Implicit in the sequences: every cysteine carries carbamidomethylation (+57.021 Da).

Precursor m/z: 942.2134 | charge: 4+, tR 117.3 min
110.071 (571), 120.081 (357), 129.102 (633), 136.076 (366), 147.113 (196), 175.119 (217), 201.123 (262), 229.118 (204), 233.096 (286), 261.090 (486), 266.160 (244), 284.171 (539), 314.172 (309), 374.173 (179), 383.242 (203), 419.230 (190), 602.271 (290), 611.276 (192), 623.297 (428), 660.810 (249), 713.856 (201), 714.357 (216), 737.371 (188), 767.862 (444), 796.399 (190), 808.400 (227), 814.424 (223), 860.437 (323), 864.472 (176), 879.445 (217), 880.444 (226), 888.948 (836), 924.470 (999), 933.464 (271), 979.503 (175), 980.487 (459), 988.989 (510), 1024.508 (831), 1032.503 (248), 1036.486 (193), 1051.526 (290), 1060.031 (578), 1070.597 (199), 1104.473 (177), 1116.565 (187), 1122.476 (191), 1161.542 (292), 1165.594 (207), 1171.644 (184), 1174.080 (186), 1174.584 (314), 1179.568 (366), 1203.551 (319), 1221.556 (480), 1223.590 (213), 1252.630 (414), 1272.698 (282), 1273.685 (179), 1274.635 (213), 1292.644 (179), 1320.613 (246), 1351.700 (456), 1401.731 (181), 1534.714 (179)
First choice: EMIESMKEGSVVVDLAAEAGGNFETTKPGELYVHK (almost certain)
PTMs: none; Elemental formula: C164H261N41O56S2; Calculated monoisotopic mass: 3764.8277 Da; Precursor mass error: -0.9 ppm; Explained intensity: 72%; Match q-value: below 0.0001; Protein: NAD(P) transhydrogenase, mitochondrial (Nnt, Q61941); Location: 332-366; Organism: Mus musculus; Observed mass: 3764.824 Da; Residues whose order the peaks leave open: E1-M2, E4-S10, G21-F23, K27-E30, L31-Y32
Fragment assignments: 924.470 is y17++ | 888.948 is y16++ | 1024.508 is y19++ | 129.102 is y1-H2O | 1060.031 is y20++ | 110.071 is imm(H) | 284.171 is y2 | 988.989 is y18++ | 261.090 is b2 | 1221.556 is b11 | 980.487 is y18-NH3++ | 767.862 is b14++ | 136.076 is imm(Y) | 120.081 is imm(F) | 860.437 is y15++ | 1203.551 is b11-H2O | 1174.584 is y22++ isotope | 314.172 is int. VVD | 1051.526 is y20-NH3++ | 602.271 is b11-H2O++ | 233.096 is a2 | 1272.698 is y11 | 201.123 is int. DL-CO | 660.810 is b12++ | 1320.613 is b12 | 266.160 is y2-H2O | 880.444 is y16-NH3++ | 229.118 is int. DL | 383.242 is y3 | 1070.597 is y9 | 147.113 is y1 | 1036.486 is b30+++ | 611.276 is b11++ | 1122.476 is b10 | 1116.565 is y21++ | 1174.080 is y22++ | 1171.644 is y10 | 1401.731 is y12 | 374.173 is b3 | 1534.714 is b14 | 1104.473 is b10-H2O

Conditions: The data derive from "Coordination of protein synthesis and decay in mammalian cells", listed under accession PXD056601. Taxon: Mus musculus. Proteolysis: trypsin. The spectra come from Orbitrap Exploris 480, and fragmentation was by HCD.